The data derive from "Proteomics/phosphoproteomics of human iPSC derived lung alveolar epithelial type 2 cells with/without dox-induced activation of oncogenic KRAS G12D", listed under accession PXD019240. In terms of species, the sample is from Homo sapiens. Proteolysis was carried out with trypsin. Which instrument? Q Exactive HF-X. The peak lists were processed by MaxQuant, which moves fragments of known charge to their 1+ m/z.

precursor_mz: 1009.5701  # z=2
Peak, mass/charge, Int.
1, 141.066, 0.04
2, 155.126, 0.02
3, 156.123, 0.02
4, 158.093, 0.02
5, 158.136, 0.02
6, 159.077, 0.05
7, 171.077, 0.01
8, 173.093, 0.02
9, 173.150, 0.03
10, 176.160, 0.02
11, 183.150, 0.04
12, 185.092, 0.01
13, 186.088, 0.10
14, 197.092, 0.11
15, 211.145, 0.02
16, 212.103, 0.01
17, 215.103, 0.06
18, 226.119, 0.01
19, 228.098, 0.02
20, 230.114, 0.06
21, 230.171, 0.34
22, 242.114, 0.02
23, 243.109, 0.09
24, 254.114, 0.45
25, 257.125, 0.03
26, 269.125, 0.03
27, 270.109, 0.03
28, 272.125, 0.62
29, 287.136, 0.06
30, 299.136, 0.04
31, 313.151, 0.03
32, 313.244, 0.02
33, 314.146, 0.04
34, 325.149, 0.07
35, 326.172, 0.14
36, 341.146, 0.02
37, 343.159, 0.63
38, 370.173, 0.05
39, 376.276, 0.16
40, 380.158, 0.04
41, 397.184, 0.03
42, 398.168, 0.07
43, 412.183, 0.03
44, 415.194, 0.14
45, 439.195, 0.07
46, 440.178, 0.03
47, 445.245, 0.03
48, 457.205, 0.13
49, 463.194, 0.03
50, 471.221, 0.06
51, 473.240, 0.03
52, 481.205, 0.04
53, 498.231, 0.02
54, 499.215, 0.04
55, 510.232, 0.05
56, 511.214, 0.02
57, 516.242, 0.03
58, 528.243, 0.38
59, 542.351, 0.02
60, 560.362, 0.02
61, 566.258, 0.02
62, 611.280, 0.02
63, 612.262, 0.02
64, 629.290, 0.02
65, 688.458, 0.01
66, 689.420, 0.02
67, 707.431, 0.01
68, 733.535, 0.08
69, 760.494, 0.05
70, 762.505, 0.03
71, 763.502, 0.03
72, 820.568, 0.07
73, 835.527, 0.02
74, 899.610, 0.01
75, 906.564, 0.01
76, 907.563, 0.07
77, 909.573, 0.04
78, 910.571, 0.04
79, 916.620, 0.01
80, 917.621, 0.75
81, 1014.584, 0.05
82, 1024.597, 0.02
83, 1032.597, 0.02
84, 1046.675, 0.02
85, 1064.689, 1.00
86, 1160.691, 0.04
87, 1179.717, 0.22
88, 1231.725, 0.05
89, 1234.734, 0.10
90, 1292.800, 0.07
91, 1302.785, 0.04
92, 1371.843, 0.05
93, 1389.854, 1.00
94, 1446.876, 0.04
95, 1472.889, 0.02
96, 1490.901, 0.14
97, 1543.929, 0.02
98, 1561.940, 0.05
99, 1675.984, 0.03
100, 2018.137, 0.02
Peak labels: y1 (376.276), y2 (733.535), y3 (820.568), y4 (917.621), y5 (1064.689), y6 (1179.717), y7 (1292.800), y8 (1389.854), y9 (1490.901), y10 (1561.940), y11 (1675.984), b2 (215.103), b3 (272.125), b4 (343.159), b5 (457.205), b6 (528.243), b7 (629.290), y4-18 (899.610), y5-18 (1046.675), y8-18 (1371.843), y9-18 (1472.889), y10-18 (1543.929), b2-18 (197.092), b3-18 (254.114), b4-18 (325.149), b5-18 (439.195), b5-17 (440.178), b6-18 (510.232), b6-17 (511.214), b7-18 (611.280), b7-17 (612.262), precursor (2018.137), int(TG-18) (141.066), int(AN-28) (158.093), int(TG) (159.077), int(AT) (173.093), int(PL-28) (183.150), int(PS) (185.092), int(AN) (186.088), int(PL) (211.145), int(TGA-18) (212.103), int(TGA) (230.114), int(GAN) (243.109), int(ANA) (257.125), int(NAT-18) (269.125), int(NAT) (287.136), int(GANA) (314.146), int(PLD) (326.172), int(PLDF) (473.240), int(PSK(tmt)) (542.351), int(FPSK(tmt)) (689.420), cleaved tag (230.171)
Sequences that fit:
1. (ac)-ATGANATPLDFPSK(tmt)K(tmt) | 99%
Calculated mass: 2017.1250 Da
Mass error: +0.3 ppm
Share of listed intensity explained: 82%
Cleavages seen: 13 of 14
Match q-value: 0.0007
Organism: Homo sapiens
Order not fixed by the main ion series: A1-T2